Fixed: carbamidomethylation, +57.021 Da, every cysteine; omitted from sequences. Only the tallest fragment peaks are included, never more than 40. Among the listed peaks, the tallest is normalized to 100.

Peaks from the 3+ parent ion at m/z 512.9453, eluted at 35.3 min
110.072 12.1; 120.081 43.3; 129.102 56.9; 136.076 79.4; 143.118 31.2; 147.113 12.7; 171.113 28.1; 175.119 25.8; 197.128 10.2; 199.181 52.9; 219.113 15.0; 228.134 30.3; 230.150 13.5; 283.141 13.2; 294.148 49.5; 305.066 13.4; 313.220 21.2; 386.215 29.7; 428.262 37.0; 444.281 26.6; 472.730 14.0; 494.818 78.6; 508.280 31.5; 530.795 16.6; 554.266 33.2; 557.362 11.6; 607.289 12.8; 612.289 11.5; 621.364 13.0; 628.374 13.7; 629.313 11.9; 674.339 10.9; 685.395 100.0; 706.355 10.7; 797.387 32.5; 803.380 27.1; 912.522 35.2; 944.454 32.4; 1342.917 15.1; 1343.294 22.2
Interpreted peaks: {"129.102": "y1-H2O", "147.113": "y1", "230.150": "y2-CH4SO", "294.148": "y2", "444.281": "y4-CH4SO", "508.280": "y4", "557.362": "y5-CH4SO", "621.364": "y5", "674.339": "b6", "803.380": "b7"}
Call: SSIKEEEILTIM(ox)K
Est. probability: 90%
Could also be: none found
Mods: oxidation on M12
Molecular formula: C66H117N15O24S
Theoretical neutral mass: 1535.8117 Da
Explained intensity: 22%
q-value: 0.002
Species: Sordaria macrospora
Precursor neutral mass: 1535.814 Da

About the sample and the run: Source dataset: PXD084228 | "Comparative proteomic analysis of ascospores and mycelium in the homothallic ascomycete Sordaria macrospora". The sample derives from Sordaria macrospora. Sample conditions: genotype: wild type; medium: SWG medium. Proteolysis was carried out with trypsin. Data were collected with HCD fragmentation on Q Exactive HF.